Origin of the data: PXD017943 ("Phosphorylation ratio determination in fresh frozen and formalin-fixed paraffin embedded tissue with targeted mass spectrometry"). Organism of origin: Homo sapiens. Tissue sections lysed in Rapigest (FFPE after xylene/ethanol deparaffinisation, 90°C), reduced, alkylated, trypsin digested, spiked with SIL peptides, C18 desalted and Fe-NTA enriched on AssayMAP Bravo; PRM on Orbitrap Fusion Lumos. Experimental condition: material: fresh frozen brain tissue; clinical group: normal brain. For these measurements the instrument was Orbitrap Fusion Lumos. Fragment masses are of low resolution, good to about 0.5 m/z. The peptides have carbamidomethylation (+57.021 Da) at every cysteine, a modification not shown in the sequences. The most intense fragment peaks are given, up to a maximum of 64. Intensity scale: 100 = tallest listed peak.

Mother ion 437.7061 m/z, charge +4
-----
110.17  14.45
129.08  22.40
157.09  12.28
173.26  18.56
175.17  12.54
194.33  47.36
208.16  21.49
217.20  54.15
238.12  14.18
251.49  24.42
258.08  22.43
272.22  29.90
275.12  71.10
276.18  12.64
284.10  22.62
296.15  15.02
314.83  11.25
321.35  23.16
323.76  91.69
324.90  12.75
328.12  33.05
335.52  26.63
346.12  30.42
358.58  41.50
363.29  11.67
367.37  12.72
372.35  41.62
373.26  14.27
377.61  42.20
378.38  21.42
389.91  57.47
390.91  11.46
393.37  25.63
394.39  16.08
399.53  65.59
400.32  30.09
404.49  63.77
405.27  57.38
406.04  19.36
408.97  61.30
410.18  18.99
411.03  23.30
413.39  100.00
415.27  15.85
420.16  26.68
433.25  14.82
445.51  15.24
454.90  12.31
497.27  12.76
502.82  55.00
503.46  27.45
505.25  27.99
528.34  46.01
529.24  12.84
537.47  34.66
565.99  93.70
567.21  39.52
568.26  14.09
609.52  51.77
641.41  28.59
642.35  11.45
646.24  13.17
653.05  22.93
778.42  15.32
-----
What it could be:
  HHASSGS(ph)PEHLQKPR [0.85]
  HHASS(ph)GSPEHLQKPR [0.10]
Calculated mass: 1746.7951 Da; Mass error: +0.1 ppm; Share of listed intensity explained: 45%; Bond coverage: 9 of 14; Source protein: Coiled-coil domain-containing protein 85A (CCDC85A, Q96PX6); Protein positions: 227-241; Taxon: Homo sapiens; Measured neutral mass: 1746.795 Da; Stretches of unproven order: S5-S7, P8-E9, Q12-K13
Peak identities (top candidate):
-----
110.17  14.45 <?>
129.08  22.40 <?>
157.09  12.28 <y1-H2O+>
173.26  18.56 <?>
175.17  12.54 <y1+>
194.33  47.36 <?>
208.16  21.49 <?>
217.20  54.15 <b4++>
238.12  14.18 <?>
251.49  24.42 <?>
258.08  22.43 <?>
272.22  29.90 <y2+>
275.12  71.10 <b2+>
276.18  12.64 <?>
284.10  22.62 <?>
296.15  15.02 <?>
314.83  11.25 <?>
321.35  23.16 <y5++>
323.76  91.69 <b7-H3PO4++>
324.90  12.75 <?>
328.12  33.05 <b3-H2O+>
335.52  26.63 <?>
346.12  30.42 <b3+>
358.58  41.50 <?>
363.29  11.67 <?>
367.37  12.72 <?>
372.35  41.62 <?>
373.26  14.27 <?>
377.61  42.20 <?>
378.38  21.42 <?>
389.91  57.47 <y6++>
390.91  11.46 <?>
393.37  25.63 <?>
394.39  16.08 <?>
399.53  65.59 <?>
400.32  30.09 <?>
404.49  63.77 <?>
405.27  57.38 <?>
406.04  19.36 <?>
408.97  61.30 <?>
410.18  18.99 <?>
411.03  23.30 <?>
413.39  100.00 <precursor-H3PO4++++>
415.27  15.85 <?>
420.16  26.68 <?>
433.25  14.82 <b4+>
445.51  15.24 <?>
454.90  12.31 <?>
497.27  12.76 <?>
502.82  55.00 <y8++>
503.46  27.45 <?>
505.25  27.99 <?>
528.34  46.01 <y4+>
529.24  12.84 <y4+ iso1>
537.47  34.66 <?>
565.99  93.70 <y10-H3PO4++>
567.21  39.52 <?>
568.26  14.09 <?>
609.52  51.77 <y11-H3PO4++>
641.41  28.59 <y5+>
642.35  11.45 <y5+ iso1>
646.24  13.17 <b7-H3PO4+>
653.05  22.93 <y12-H3PO4++>
778.42  15.32 <y6+ or b14-H2O++>
-----